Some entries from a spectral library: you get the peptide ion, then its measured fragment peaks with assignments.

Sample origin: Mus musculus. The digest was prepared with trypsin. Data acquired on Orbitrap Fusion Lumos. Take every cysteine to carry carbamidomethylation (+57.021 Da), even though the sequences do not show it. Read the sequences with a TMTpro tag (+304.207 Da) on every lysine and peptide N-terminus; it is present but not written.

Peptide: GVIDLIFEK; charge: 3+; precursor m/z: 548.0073
• 120.081 — 17 (imm F);
• 201.123 — 1 (ID-CO internal);
• 229.118 — 4 (ID internal);
• 230.170 — 5;
• 233.165 — 2;
• 249.123 — 5 (FE-CO internal);
• 261.156 — 1;
• 277.118 — 3 (FE internal);
• 305.214 — 4 (cleaved tag);
• 362.236 — 4 (b1);
• 388.288 — 3;
• 433.309 — 3 (a2);
• 450.317 — 1;
• 451.320 — 33 (y1);
• 461.304 — 19 (b2);
• 562.352 — 7 (y2-H2O);
• 574.388 — 9 (b3);
• 579.360 — 1;
• 580.362 — 25 (y2);
• 688.413 — 4;
• 689.415 — 100 (b4);
• 726.428 — 1;
• 727.431 — 32 (y3);
• 774.504 — 5 (a5);
• 801.497 — 2;
• 802.499 — 47 (b5);
• 840.514 — 2 (y4);
• 887.587 — 1 (a6);
• 915.582 — 7 (b6)
Est. probability: 0.99

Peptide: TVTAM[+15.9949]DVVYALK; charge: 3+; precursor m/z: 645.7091
• 120.081 — 10;
• 136.075 — 22 (imm Y);
• 143.118 — 9;
• 162.055 — 10;
• 175.119 — 12;
• 230.170 — 17;
• 305.214 — 19 (cleaved tag);
• 330.206 — 14;
• 390.303 — 11;
• 418.298 — 49;
• 434.235 — 14;
• 451.320 — 80 (y1);
• 491.278 — 13;
• 505.330 — 19 (b2);
• 531.383 — 77;
• 564.404 — 48 (y2);
• 588.364 — 17 (b3-H2O);
• 597.299 — 22;
• 606.378 — 27 (b3);
• 635.440 — 47 (y3);
• 661.420 — 14;
• 662.422 — 100;
• 668.336 — 42;
• 677.415 — 54 (b4);
• 735.399 — 10;
• 783.363 — 31;
• 792.419 — 10;
• 793.464 — 9;
• 794.466 — 13;
• 875.461 — 21;
• 893.468 — 10;
• 898.389 — 20;
• 899.392 — 43;
• 922.524 — 12;
• 923.482 — 70;
• 939.476 — 15 (b6);
• 1007.555 — 9;
• 1021.547 — 12;
• 1069.497 — 28;
• 1140.534 — 14
Est. probability: 0.99

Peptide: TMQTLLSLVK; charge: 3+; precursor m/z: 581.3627
• 120.080 — 6;
• 159.091 — 5;
• 173.128 — 8 (LS-CO internal);
• 201.123 — 7 (LS internal);
• 212.103 — 6;
• 230.170 — 12;
• 296.197 — 8;
• 305.214 — 12 (cleaved tag);
• 360.705 — 5;
• 388.288 — 5;
• 390.303 — 5;
• 406.262 — 16 (b1);
• 418.298 — 21;
• 434.257 — 7;
• 450.317 — 4;
• 451.320 — 85 (y1);
• 468.277 — 10;
• 488.333 — 7;
• 537.302 — 31 (b2);
• 550.388 — 81 (y2);
• 553.366 — 5;
• 554.328 — 4;
• 563.355 — 14;
• 663.472 — 15 (y3);
• 665.361 — 50 (b3);
• 722.382 — 9;
• 738.413 — 5 (a4);
• 748.398 — 92 (b4-H2O);
• 750.504 — 29 (y4);
• 765.407 — 4;
• 766.408 — 100 (b4);
• 833.487 — 9;
• 851.497 — 5 (a5);
• 861.482 — 24 (b5-H2O);
• 863.588 — 9 (y5);
• 879.492 — 33 (b5);
• 992.576 — 5 (b6);
• 1061.597 — 26 (b7-H2O);
• 1079.608 — 4 (b7);
• 1583.894 — 8
Est. probability: 0.99

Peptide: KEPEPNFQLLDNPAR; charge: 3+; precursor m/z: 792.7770
• 175.119 — 19 (y1);
• 212.103 — 9 (PN internal);
• 230.170 — 14;
• 305.214 — 7 (cleaved tag);
• 326.182 — 15 (y3-NH3);
• 343.208 — 17 (y3);
• 359.171 — 7 (PNF internal);
• 388.287 — 4;
• 440.225 — 18 (y4-NH3);
• 457.251 — 100 (y4);
• 487.230 — 8 (PNFQ internal);
• 572.278 — 9 (y5);
• 582.396 — 9;
• 685.361 — 10 (y6);
• 709.433 — 10;
• 711.439 — 9;
• 737.515 — 9 (b1);
• 798.446 — 12 (y7);
• 828.424 — 4;
• 838.563 — 7 (a2);
• 866.558 — 17 (b2);
• 926.504 — 9 (y8);
• 937.533 — 9;
• 1064.659 — 11 (a4);
• 1074.577 — 7;
• 1092.653 — 32 (b4);
• 1170.589 — 4 (y10-NH3);
• 1187.615 — 6 (y10);
• 1267.639 — 4 (y11-NH3);
• 1284.667 — 59 (y11);
• 1303.749 — 11 (b6);
• 1424.749 — 4;
• 1450.819 — 7 (b7);
• 1510.761 — 43 (y13);
• 1578.876 — 12 (b8);
• 1639.805 — 10 (y14);
• 2145.135 — 11;
• 2200.168 — 5;
• 2219.188 — 51;
• 2376.314 — 9 (parent)
Est. probability: 0.99